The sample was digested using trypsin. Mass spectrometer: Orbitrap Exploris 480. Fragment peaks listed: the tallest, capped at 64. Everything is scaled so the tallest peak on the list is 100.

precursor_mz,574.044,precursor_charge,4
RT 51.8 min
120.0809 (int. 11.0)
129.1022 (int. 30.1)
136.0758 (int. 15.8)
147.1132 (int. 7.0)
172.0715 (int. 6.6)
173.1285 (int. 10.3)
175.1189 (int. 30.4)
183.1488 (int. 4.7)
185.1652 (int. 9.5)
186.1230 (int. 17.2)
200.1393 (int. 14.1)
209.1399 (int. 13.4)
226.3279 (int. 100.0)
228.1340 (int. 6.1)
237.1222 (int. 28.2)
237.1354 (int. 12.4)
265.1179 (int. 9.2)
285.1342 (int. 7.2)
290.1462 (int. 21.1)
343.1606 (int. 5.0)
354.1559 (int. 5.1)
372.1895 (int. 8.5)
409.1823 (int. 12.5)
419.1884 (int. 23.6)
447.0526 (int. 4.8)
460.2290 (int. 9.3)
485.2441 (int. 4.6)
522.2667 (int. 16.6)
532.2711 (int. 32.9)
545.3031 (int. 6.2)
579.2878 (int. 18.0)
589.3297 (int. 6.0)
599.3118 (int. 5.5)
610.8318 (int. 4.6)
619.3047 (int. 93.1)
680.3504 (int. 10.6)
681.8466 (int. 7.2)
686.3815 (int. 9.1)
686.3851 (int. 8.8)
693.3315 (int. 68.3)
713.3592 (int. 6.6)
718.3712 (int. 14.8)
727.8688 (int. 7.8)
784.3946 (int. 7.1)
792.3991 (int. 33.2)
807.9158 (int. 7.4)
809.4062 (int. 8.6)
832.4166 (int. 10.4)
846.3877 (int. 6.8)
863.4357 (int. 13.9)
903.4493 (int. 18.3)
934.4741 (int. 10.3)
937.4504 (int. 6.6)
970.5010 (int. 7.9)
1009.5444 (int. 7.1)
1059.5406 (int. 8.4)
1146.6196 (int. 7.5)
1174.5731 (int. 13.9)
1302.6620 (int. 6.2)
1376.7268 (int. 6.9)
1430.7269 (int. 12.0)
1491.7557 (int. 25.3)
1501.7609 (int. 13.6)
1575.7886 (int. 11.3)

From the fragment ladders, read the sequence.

Precursor m/z 574.044 at 4+ works out to 2292.147 Da neutral mass.

y series read C-terminus first; origin at water plus a proton (19.018):
y1 175.1189: +156.1011 = R
y2 290.1462: +115.0273 = D
y3 419.1884: +129.0422 = E
y4 532.2711: +113.0827 = L/I
y5 619.3047: +87.0336 = S
y6 718.3712: +99.0665 = V
y7 832.4166: +114.0454 = N
y8 903.4493: +71.0327 = A
y? 1059.5406: +156.0913 = a gap (could be R, or G + V, in either order)
y? 1174.5731: +115.0325 = D
y? 1302.6620: +128.0889 = K
y? 1430.7269: +128.0649 = a gap (could be Q, or A + G, in either order)
y? 1501.7609: +71.0340 = A
From the last y ion to the intact peptide (MH+): 791.39 = a gap that this step does not resolve

b ions: N-terminus first, starting mass one proton (1.007):
b2 237.1354: +236.1281 = a gap (could be H + V, in either order)
b4 409.1823: +172.0469 = a gap (could be D + G, in either order)
b5 522.2667: +113.0844 = L/I
b6 579.2878: +57.0211 = G
b7 693.3315: +114.0437 = N
b8 792.3991: +99.0676 = V
b9 863.4357: +71.0366 = A
b10 934.4741: +71.0384 = A
b? 1575.7886: +641.3145 = a gap that this step does not resolve

Given the precursor mass, the b ion at 934.4741 and the y ion at 1302.6620 break bonds that are 57.03 apart: G

These singly charged ions give only part of the sequence: [gap 236.1281][gap 172.0469]LGNVAAGKD[gap 156.0913]ANVSLEDR. L is written for L/I.

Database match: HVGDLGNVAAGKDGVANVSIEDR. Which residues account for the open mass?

236.1281 Da is HV, whose residues add up to 236.127.
172.0469 Da is GD, whose residues add up to 172.048.
156.0913 Da is GV, whose residues add up to 156.090.
The peptide's calculated mass is 2292.146 Da.

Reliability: 99%
Interpreted peaks:
172.0715	internal GN
175.1189	y1
186.1230	internal GK
209.1399	a2
228.1340	internal GVA
237.1354	b2
290.1462	y2
343.1606	internal GDLG
372.1895	internal AGKD
409.1823	b4
419.1884	y3
522.2667	b5
532.2711	y4
579.2878	b6
619.3047	y5
680.3504	y13²⁺
693.3315	b7
718.3712	y6
792.3991	b8
832.4166	y7
863.4357	b9
903.4493	y8
934.4741	b10
1059.5406	y10
1174.5731	y11
1302.6620	y12
1430.7269	y14
1501.7609	y15
1575.7886	b17